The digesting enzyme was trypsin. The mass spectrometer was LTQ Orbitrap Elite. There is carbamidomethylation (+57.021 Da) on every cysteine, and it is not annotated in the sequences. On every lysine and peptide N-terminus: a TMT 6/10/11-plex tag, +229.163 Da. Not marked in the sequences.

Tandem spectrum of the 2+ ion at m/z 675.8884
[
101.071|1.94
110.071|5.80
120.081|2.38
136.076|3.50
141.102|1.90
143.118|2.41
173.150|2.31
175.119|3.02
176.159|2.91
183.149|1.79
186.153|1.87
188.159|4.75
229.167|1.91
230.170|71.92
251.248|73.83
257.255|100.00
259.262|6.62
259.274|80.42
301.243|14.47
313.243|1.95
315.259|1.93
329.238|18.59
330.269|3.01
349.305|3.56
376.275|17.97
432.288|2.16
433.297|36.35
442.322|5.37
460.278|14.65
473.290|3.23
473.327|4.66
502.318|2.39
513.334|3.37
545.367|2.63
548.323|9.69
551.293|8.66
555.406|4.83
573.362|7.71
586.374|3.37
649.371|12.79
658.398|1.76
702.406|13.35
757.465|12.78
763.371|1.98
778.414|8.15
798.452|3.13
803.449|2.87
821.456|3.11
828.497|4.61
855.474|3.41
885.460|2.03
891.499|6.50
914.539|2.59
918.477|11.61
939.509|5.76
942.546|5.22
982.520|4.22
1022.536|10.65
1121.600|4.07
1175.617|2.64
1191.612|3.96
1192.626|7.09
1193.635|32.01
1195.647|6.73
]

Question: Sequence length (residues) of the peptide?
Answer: Residues: 8.

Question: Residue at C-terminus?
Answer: Lysine [K].

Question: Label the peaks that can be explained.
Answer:
376.275	y1 +K
433.297	y2 +G
548.323	y3 +N[Deamidated]
649.371	y4 +T
778.414	y5 +E
891.499	y6 +L
1022.536	y7 +M
329.238	b1 +V
460.278	b2 +M
573.362	b3 +L
702.406	b4 +E
803.449	b5 +T
918.477	b6 +N[Deamidated]
301.243	a1
432.288	a2
545.367	a3
230.170	whole tag

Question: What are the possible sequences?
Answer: VMLETN[Deamidated]GK
Estimated confidence: secure, 99%

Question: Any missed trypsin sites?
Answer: There are none.

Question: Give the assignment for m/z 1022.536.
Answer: The m/z 1022.536 peak is y7, meaning the last 7 residues (MLETNGK), charge 1+.